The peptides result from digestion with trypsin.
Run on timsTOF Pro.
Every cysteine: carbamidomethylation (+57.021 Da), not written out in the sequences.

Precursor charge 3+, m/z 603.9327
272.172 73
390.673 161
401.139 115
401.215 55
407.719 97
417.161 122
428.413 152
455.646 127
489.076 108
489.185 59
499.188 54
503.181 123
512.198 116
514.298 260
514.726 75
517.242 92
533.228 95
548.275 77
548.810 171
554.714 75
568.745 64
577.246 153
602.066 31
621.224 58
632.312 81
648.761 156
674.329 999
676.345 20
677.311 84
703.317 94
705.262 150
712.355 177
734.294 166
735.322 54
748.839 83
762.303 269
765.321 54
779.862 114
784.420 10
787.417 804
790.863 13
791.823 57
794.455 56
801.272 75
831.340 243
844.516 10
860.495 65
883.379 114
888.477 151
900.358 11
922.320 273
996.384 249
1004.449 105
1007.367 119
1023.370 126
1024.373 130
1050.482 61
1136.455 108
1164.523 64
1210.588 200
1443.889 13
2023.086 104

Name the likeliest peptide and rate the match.
LDRCGCCTICLEPR
How sure: 0.99

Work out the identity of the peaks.
m/z 674.329: y5
m/z 787.417: y6
m/z 922.320: b7
m/z 762.303: b6
m/z 514.298: y4
m/z 648.761: b10^2+
m/z 888.477: y7
m/z 1024.373: b8 iso1
m/z 1023.370: b8
m/z 503.181: b8-18^2+
m/z 512.198: b8^2+
m/z 1136.455: b9
m/z 272.172: y2
m/z 568.745: b9^2+
m/z 489.185: int(DRCG)
m/z 401.215: y3

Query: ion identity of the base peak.
The identity of the m/z 674.329 peak is y5: the last 5 residues (CLEPR), charge 1+.

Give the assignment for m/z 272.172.
The ion at m/z 272.172 is y2, corresponding to the last 2 residues (PR), charge 1+.

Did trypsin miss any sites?
1, C-terminal to R3.

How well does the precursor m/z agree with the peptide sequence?
m/z (calc) = 603.9336; error = -1.5 ppm.